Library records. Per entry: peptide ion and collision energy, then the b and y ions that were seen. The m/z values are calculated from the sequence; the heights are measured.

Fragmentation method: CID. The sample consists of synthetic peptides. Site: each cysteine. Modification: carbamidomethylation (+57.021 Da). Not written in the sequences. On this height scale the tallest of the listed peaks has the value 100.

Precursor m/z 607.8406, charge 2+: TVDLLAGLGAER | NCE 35
175.119	2	y1
201.123	7	b2
301.666	1	y6(2+)
304.162	9	y2
316.150	12	b3
337.185	1	y7(2+)
375.199	28	y3
393.727	1	y8(2+)
429.234	13	b4
432.220	100	y4
450.269	1	y9(2+)
507.783	4	y10(2+)
542.318	32	b5
545.304	22	y5
557.317	1	y11(2+)
602.326	72	y6
613.356	7	b6
670.377	12	b7
673.363	93	y7
783.461	48	b8
786.447	32	y8
840.483	20	b9
899.531	7	y9
911.520	8	b10
1014.558	37	y10
1040.562	5	b11
1113.626	1	y11

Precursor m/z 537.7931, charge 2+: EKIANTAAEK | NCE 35
258.145	12	b2
260.142	1	y5(2+)
276.155	2	y2
317.164	1	y6(2+)
329.182	1	b6(2+)
347.193	7	y3
352.682	4	y7(2+)
371.229	28	b3
409.224	7	y8(2+)
418.230	9	y4
442.266	6	b4
464.740	7	b9(2+)
473.272	36	y9(2+)
519.277	77	y5
556.309	6	b5
633.320	31	y6
704.357	78	y7
728.394	4	b7
799.431	4	b8
817.441	100	y8
928.473	9	b9
945.536	3	y9

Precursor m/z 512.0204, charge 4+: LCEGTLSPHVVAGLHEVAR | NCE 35
173.116	1	y3(2+)
175.119	1	y1
204.447	1	y5(3+)
237.637	1	y4(2+)
242.142	1	y6(3+)
246.156	5	y2
261.149	1	y7(3+)
274.122	22	b2
306.167	5	y5(2+)
345.224	2	y3
362.709	1	y6(2+)
391.219	1	y7(2+)
396.560	8	y11(3+)
403.165	6	b3
426.738	2	y8(2+)
428.911	16	y12(3+)
457.921	13	y13(3+)
474.267	9	y4
476.272	6	y9(2+)
495.616	4	y14(3+)
498.234	4	b9(2+)
524.605	4	b15(3+)
525.806	5	y10(2+)
529.298	8	y15(3+)
547.769	1	b10(2+)
548.306	68	y16(3+)
561.234	1	b5
567.619	2	b16(3+)
591.320	100	y17(3+)
597.303	1	b11(2+)
600.642	1	b17(3+)
611.326	3	y5
624.321	1	b18(3+)
632.821	4	b12(2+)
642.862	21	y12(2+)
644.663	66	y18(3+)
661.332	2	b13(2+)
674.318	2	b6
686.378	23	y13(2+)
717.874	1	b14(2+)
724.410	1	y6
742.920	15	y14(2+)
761.350	1	b7
781.432	2	y7
786.404	1	b15(2+)
793.444	4	y15(2+)
821.955	12	y16(2+)
850.925	1	b16(2+)
852.469	2	y8
858.403	1	b8
886.476	1	y17(2+)
900.459	1	b17(2+)
951.537	2	y9
966.491	1	y18(2+)
995.461	1	b9
1050.605	1	y10
1094.530	1	b10
1187.664	1	y11
1264.635	1	b12
1321.657	1	b13

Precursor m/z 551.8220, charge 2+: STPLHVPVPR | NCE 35
175.119	2	y1
189.087	1	b2
272.172	3	y2
284.184	1	y5(2+)
286.140	1	b3
318.179	1	b6(2+)
352.714	13	y6(2+)
366.706	1	b7(2+)
371.240	2	y3
399.224	2	b4
409.256	1	y7(2+)
416.240	1	b8(2+)
457.782	100	y8(2+)
468.293	44	y4
508.306	3	y9(2+)
536.283	7	b5
567.361	16	y5
635.351	14	b6
704.420	13	y6
732.404	1	b7
817.504	2	y7
831.472	2	b8
914.557	6	y8
928.525	1	b9

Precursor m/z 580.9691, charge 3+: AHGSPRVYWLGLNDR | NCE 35
175.119	1	y1
177.082	1	b4(2+)
209.103	8	b2
259.140	1	y4(2+)
266.125	1	b3
287.651	1	y5(2+)
290.146	1	y2
303.659	1	b6(2+)
344.193	1	y6(2+)
353.157	1	b4
353.193	1	b7(2+)
404.189	1	y3
434.725	1	b8(2+)
437.233	1	y7(2+)
517.273	1	y4
518.764	1	y8(2+)
527.765	4	b9(2+)
574.294	8	y5
584.307	1	b10(2+)
606.311	1	b6
612.817	2	b11(2+)
646.349	1	y10(2+)
669.359	1	b12(2+)
687.378	3	y6
694.875	6	y11(2+)
705.379	1	b7
726.381	1	b13(2+)
738.391	7	y12(2+)
766.902	100	y13(2+)
783.894	5	b14(2+)
835.432	1	y14(2+)
868.442	1	b8
873.458	1	y7
1036.521	1	y8
1054.522	1	b9
1135.589	1	y9
1167.606	1	b10
1224.627	1	b11
1337.711	1	b12

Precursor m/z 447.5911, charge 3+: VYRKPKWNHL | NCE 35
132.102	4	y1
135.084	1	y2(2+)
192.106	1	y3(2+)
210.124	1	b3(2+)
263.139	1	b2
269.161	6	y2
274.171	1	b4(2+)
285.145	1	y4(2+)
322.698	3	b5(2+)
349.193	1	y5(2+)
383.204	5	y3
386.745	34	b6(2+)
397.719	7	y6(2+)
419.240	33	b3
479.785	3	b7(2+)
536.806	10	b8(2+)
539.817	6	y8(2+)
547.335	15	b4
569.283	9	y4
605.336	100	b9(2+)
621.349	11	y9(2+)
644.388	2	b5
697.378	1	y5
772.483	1	b6
794.431	2	y6
922.526	1	y7
958.562	1	b7
1072.605	1	b8

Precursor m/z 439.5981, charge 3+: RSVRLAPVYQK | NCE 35
147.113	7	y1
244.140	1	b2
250.159	7	b4(2+)
269.155	1	y4(2+)
275.171	3	y2
306.701	1	b5(2+)
317.682	3	y5(2+)
342.219	8	b6(2+)
343.209	1	b3
353.200	1	y6(2+)
390.746	8	b7(2+)
409.742	1	y7(2+)
440.280	1	b8(2+)
499.310	2	b4
521.811	86	b9(2+)
537.303	2	y4
537.327	2	y9(2+)
580.843	3	y10(2+)
585.841	100	b10(2+)
612.394	1	b5
634.356	6	y5
683.431	1	b6
705.393	1	y6
780.484	2	b7
818.477	1	y7
879.552	1	b8
1042.616	1	b9

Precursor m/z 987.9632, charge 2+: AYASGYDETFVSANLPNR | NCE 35
289.162	1	y2
306.145	1	b3
386.215	47	y3
393.177	1	b4
450.198	3	b5
499.299	24	y4
613.262	24	b6
613.342	24	y5
624.323	1	y11(2+)
684.379	26	y6
728.289	4	b7
763.368	1	y13(2+)
771.411	100	y7
791.878	1	y14(2+)
835.394	9	y15(2+)
857.331	8	b8
870.479	41	y8
952.445	2	y17(2+)
958.379	9	b9
1017.548	22	y9
1105.447	12	b10
1118.595	17	y10
1204.516	30	b11
1247.638	6	y11
1291.548	9	b12
1362.585	19	b13
1362.665	19	y12
1476.628	9	b14
1525.728	5	y13
1582.750	5	y14
1589.712	30	b15
1669.782	2	y15
1686.765	1	b16
1740.819	1	y16
1800.807	1	b17

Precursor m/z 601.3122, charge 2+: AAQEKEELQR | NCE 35
175.119	9	y1
271.140	7	b3
303.178	22	y2
329.164	1	b6(2+)
393.685	2	b7(2+)
400.183	36	b4
401.725	20	y6(2+)
416.262	26	y3
450.227	3	b8(2+)
466.246	14	y7(2+)
514.256	13	b9(2+)
528.278	20	b5
530.275	60	y8(2+)
545.304	55	y4
565.794	56	y9(2+)
657.320	18	b6
674.347	100	y5
786.363	17	b7
802.442	95	y6
899.447	21	b8
931.484	52	y7
1027.505	12	b9
1059.543	11	y8

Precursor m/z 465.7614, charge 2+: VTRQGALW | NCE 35
201.123	3	b2
205.097	41	y1
243.145	1	b4(2+)
307.174	1	b6(2+)
318.181	20	y2
357.224	6	b3
363.716	5	b7(2+)
365.703	1	y6(2+)
389.218	1	y3
416.227	1	y7(2+)
446.240	1	y4
485.283	2	b4
542.305	3	b5
574.298	4	y5
613.342	23	b6
726.426	100	b7
730.399	10	y6
831.447	2	y7

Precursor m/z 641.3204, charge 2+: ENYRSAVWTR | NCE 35
244.093	2	b2
276.167	4	y2
360.195	1	y6(2+)
361.167	1	b6(2+)
407.156	2	b3
438.246	3	y7(2+)
462.246	14	y3
503.741	2	b8(2+)
519.778	7	y8(2+)
554.265	3	b9(2+)
561.314	8	y4
563.257	5	b4
576.799	50	y9(2+)
632.352	100	y5
650.289	1	b5
719.383	23	y6
721.326	3	b6
820.395	16	b7
875.485	1	y7
1006.474	10	b8
1038.548	1	y8
1107.522	11	b9
1152.591	1	y9

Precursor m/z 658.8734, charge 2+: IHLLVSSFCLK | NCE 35
251.150	48	b2
260.197	2	y2
332.213	1	b6(2+)
364.234	53	b3
371.184	1	y6(2+)
420.228	8	y3
449.263	14	b8(2+)
477.260	27	y8(2+)
477.318	27	b4
529.279	5	b9(2+)
533.802	1	y9(2+)
567.296	11	y4
576.387	45	b5
602.331	44	y10(2+)
654.328	19	y5
663.419	1	b6
741.360	68	y6
750.451	3	b7
840.428	46	y7
897.519	4	b8
953.512	53	y8
1057.550	4	b9
1066.597	100	y9
1170.634	7	b10
1203.655	1	y10